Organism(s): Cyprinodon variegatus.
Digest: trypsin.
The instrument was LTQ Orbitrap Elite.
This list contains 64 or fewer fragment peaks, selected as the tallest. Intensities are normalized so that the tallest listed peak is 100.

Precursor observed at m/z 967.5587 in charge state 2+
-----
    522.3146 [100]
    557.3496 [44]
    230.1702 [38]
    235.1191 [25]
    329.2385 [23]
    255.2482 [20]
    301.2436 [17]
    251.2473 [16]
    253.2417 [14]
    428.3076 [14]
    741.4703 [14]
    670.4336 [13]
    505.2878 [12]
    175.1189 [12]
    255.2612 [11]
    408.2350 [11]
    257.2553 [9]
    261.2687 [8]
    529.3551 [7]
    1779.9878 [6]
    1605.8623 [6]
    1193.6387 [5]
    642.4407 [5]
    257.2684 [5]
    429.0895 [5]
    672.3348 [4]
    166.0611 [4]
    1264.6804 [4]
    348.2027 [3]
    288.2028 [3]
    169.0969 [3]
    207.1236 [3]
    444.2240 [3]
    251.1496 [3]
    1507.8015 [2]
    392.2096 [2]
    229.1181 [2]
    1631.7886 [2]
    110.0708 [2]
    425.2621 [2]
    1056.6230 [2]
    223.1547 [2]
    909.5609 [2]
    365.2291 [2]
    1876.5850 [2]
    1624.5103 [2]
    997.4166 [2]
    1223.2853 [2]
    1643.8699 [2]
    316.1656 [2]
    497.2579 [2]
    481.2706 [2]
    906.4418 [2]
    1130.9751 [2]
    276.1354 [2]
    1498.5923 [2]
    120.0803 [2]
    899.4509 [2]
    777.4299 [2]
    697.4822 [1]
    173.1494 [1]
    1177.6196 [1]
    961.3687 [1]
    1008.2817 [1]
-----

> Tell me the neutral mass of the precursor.
First m/z − 1.00728, then × 2: 1933.103 Da.

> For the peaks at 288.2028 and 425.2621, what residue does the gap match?
For a gap of 137.0593, the match is histidine (H), with residue mass 137.0589.

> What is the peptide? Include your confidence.
[TMT6plex]-VVEIAPAFQLDPHLR
Confidence: 99%

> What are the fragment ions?
immonium H = 110.0708 | immonium F = 120.0803 | internal-AP = 169.0969 | y1 = 175.1189 | internal-PH-CO = 207.1236 | internal-HL-CO = 223.1547 | internal-VE = 229.1181 | cleaved tag = 230.1702 | internal-PH = 235.1191 | internal-HL = 251.1496 | internal-FQ = 276.1354 | y2 = 288.2028 | a1 = 301.2436 | internal-PAF = 316.1656 | b1 = 329.2385 | internal-PHL = 348.2027 | y3-NH3 = 408.2350 | y3 = 425.2621 | b2 = 428.3076 | internal-PAFQ = 444.2240 | y4-NH3 = 505.2878 | y4 = 522.3146 | a3 = 529.3551 | b3 = 557.3496 | a4 = 642.4407 | b4 = 670.4336 | internal-PAFQLD = 672.3348 | b5 = 741.4703 | b7 = 909.5609 | b8 = 1056.6230 | y10 = 1193.6387 | y11 = 1264.6804 | y14 = 1605.8623